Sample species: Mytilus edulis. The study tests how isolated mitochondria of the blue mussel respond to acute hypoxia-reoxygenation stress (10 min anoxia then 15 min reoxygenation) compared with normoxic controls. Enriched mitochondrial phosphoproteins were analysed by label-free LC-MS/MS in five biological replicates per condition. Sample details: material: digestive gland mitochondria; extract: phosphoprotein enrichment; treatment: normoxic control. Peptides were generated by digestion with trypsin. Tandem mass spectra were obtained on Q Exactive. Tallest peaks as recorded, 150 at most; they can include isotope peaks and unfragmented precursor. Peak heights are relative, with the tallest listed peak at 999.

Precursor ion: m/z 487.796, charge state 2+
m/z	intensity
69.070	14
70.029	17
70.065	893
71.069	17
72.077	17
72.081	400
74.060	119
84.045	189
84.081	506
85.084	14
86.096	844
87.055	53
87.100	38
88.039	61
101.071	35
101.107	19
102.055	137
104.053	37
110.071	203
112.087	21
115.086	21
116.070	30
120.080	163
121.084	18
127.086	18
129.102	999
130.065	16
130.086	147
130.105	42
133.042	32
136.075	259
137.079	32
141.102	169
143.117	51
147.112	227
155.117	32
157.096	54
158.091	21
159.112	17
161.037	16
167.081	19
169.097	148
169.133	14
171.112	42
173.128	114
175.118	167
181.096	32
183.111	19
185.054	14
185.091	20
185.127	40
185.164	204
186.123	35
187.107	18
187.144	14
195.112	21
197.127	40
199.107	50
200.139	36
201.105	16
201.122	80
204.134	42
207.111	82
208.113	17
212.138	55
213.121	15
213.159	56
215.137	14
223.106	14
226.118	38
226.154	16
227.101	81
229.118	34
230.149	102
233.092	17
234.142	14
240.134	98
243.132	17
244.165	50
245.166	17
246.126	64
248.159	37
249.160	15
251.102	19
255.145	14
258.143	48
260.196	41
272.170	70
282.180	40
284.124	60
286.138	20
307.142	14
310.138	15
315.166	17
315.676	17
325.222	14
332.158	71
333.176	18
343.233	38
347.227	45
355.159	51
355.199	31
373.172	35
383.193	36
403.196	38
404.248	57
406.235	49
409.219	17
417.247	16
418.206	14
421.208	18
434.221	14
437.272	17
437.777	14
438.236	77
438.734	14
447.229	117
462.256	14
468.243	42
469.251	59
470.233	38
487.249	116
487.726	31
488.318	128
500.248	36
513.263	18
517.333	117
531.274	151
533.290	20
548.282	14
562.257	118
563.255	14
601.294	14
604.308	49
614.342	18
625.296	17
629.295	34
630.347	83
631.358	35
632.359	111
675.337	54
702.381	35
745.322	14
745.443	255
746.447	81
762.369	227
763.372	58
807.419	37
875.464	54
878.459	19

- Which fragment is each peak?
  74.060,a1
84.081,imm K-17
85.084,imm K-17 M+1
86.096,imm L/I
87.100,imm L/I M+1
88.039,imm D
101.107,imm K
129.102,y1-18
130.086,y1-17
130.105,y1-18 M+1
147.112,y1
212.138,b2-18
213.121,b2-17
230.149,b2
240.134,internal IGS-18
258.143,internal IGS
260.196,y2
286.138,internal DIG
325.222,b3-18
343.233,b3
347.227,y3
373.172,internal DIGS
404.248,y4
437.272,y8(2+)
437.777,y8(2+) M+1
517.333,y5
632.359,y6
745.443,y7
746.447,y7 M+1

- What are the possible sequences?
  TKIDIGSIK (high, 99%)

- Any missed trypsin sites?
  1 found, after K2.

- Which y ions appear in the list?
  y1, y2, y3, y4, y5, y6, y7 and y8.

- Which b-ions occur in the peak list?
  b2 and b3.